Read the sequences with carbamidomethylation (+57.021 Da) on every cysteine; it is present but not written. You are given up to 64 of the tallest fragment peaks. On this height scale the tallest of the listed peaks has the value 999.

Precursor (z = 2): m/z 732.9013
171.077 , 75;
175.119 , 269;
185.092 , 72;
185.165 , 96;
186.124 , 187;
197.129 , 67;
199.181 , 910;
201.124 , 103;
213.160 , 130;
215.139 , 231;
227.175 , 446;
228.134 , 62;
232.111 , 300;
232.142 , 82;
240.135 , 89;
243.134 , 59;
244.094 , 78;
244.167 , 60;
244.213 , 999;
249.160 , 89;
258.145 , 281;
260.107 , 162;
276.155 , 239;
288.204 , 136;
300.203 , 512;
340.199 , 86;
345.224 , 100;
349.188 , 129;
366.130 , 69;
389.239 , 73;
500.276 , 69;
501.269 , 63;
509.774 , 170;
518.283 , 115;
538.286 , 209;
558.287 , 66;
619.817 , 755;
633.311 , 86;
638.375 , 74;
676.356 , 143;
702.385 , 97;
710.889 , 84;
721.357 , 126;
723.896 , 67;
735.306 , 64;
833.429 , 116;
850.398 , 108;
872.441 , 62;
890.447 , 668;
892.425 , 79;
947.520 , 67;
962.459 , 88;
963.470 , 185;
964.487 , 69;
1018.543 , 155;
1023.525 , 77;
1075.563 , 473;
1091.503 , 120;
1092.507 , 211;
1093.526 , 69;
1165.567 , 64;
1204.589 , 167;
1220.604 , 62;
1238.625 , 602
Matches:
1. LIYGKGSLDEIEK (99%)
PTMs: none
Elemental formula: C66H109N15O22
Theoretical neutral mass: 1463.7872 Da
Precursor mass error: +0.6 ppm
Bonds covered: 10 of 12
Neutral mass: 1463.788 Da
Order taken from the database: S7-L8, E12-K13
Annotated peaks: 186.124 GK internal, 199.181 a2+, 201.124 SL internal, 215.139 EI-CO internal, 227.175 b2+, 243.134 EI internal, 258.145 y2-H2O+, 276.155 y2+, 349.188 YGK internal, 389.239 y3+, 500.276 y4-H2O+, 509.774 y9++, 518.283 y4+, 538.286 y10++, 619.817 y11++, 633.311 y5+, 676.356 y12++, 702.385 b7-NH3+, 723.896 precursor-H2O++, 833.429 y7+, 872.441 y8-H2O+, 890.447 y8+, 947.520 b9+, 1018.543 y9+, 1075.563 y10+, 1238.625 y11+

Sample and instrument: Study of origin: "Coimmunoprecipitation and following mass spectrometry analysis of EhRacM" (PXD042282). Origin (species): Entamoeba histolytica HM-1:IMSS. Conditions of this sample: strain: HM-1:IMSS; material: trophozoites; genotype: empty vector (pEhEx-HA mock); treatment: DSP crosslinking; medium: BIS medium; extract: anti-HA co-immunoprecipitation eluate. Proteolytic enzyme: trypsin. For these measurements the instrument was Orbitrap Fusion Lumos.